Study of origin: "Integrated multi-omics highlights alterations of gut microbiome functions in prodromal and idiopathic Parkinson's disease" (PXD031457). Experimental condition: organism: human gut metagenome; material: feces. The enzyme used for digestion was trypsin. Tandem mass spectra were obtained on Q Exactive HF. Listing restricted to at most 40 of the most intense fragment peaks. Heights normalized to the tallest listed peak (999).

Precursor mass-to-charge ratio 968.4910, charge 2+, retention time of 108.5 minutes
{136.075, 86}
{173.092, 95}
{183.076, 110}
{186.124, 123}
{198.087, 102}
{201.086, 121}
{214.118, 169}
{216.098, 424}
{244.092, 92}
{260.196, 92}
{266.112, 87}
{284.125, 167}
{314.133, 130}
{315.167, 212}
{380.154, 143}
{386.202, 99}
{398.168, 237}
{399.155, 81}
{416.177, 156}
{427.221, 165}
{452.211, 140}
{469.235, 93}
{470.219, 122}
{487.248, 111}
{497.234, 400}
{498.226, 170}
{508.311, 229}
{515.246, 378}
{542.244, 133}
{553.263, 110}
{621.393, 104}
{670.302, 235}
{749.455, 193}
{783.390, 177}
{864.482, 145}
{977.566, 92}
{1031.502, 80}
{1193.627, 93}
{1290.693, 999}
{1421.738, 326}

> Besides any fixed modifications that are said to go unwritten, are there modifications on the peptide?
No, there is none to report.

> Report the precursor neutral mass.
First m/z − 1.00728, then × 2: 1934.967 Da.

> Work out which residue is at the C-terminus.
That is lysine (K).

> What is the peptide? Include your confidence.
1) EATNVMPSEIDQITFLK: 0.99

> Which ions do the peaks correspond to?
260.196 (y2+ +LK), 508.311 (y4+ +TF), 621.393 (y5+ +I), 749.455 (y6+ +Q), 864.482 (y7+ +D), 977.566 (y8+ +I), 1290.693 (y11+ +PSE), 1421.738 (y12+ +M), 201.086 (b2+ +EA), 416.177 (b4+ +TN), 515.246 (b5+ +V), 183.076 (b2-H2O+), 284.125 (b3-H2O+), 398.168 (b4-H2O+), 497.234 (b5-H2O+), 173.092 (a2+), 487.248 (a5+), 186.124 (NV-CO internal), 198.087 (TN-H2O internal), 214.118 (NV internal), 216.098 (TN internal), 244.092 (DQ internal), 314.133 (PSE internal), 315.167 (TNV internal), 386.202 (ATNV internal), 427.221 (PSEI internal), 542.244 (PSEID internal), 670.302 (PSEIDQ internal)

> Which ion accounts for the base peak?
That peak, m/z 1290.693, is y11+: the last 11 residues (PSEIDQITFLK), charge 1+.

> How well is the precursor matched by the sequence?
Theoretical m/z = 968.4902, thus error = +0.8 ppm.